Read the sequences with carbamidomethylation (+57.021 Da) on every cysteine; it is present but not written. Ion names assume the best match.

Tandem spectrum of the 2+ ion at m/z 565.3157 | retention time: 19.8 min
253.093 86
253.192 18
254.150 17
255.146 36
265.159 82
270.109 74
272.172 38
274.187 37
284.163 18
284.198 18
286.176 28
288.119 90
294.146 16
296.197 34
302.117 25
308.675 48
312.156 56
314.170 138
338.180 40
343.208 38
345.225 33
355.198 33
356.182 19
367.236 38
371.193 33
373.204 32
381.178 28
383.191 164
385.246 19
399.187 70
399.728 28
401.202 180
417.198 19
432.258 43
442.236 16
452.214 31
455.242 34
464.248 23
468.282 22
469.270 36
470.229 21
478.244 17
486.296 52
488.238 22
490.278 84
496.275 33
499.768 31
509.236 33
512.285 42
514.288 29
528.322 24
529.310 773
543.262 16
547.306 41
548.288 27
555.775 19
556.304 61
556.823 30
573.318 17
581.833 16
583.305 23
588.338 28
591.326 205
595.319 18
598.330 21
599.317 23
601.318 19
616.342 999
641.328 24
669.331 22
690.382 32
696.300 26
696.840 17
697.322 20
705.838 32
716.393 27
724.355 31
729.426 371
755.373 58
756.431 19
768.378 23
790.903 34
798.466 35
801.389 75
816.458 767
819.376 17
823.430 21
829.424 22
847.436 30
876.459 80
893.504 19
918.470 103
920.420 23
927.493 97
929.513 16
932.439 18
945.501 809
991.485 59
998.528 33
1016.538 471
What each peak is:
  345.225 y3 +GLR
  432.258 y4 +S
  529.310 y5 +P
  265.159 y5²⁺
  616.342 y6 +S
  308.675 y6²⁺
  729.426 y7 +L
  816.458 y8 +S
  945.501 y9 +E
  1016.538 y10 +A
  314.170 b3 +IAE
  401.202 b4 +S
  514.288 b5 +L
  601.318 b6 +S
  512.285 y5-NH3
  598.330 y6-H2O
  599.317 y6-NH3
  399.728 y8-H2O²⁺
  927.493 y9-H2O
  464.248 y9-H2O²⁺
  998.528 y10-H2O
  499.768 y10-H2O²⁺
  383.191 b4-H2O
  496.275 b5-H2O
  583.305 b6-H2O
  286.176 a3
  486.296 a5
  556.304 p-H2O²⁺
  270.109 internal-AES-H2O
  288.119 internal-AES
  355.198 internal-PSGL
  417.198 internal-ESLS
Proposed peptide: IAESLSPSGLR
Certainty: high
Mods: none | Elemental formula: C48H84N14O17 | Precursor error: +2.6 ppm | Bond coverage: 8 of 10 | Protein's organism: Myxococcus xanthus | Order taken from the database: G9-R11
Apparently also in the isolation window: LVAMQGEAALK, 2+, precursor 565.81. Ions: b3 284.198, y6 588.338, y7 716.393, y8 847.436, y9 918.470

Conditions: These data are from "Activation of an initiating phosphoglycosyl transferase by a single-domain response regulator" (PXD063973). In terms of species, the sample is from Myxococcus xanthus DK 1622. Enzyme: trypsin. Spectra from Orbitrap Exploris 480, fragmentation method HCD.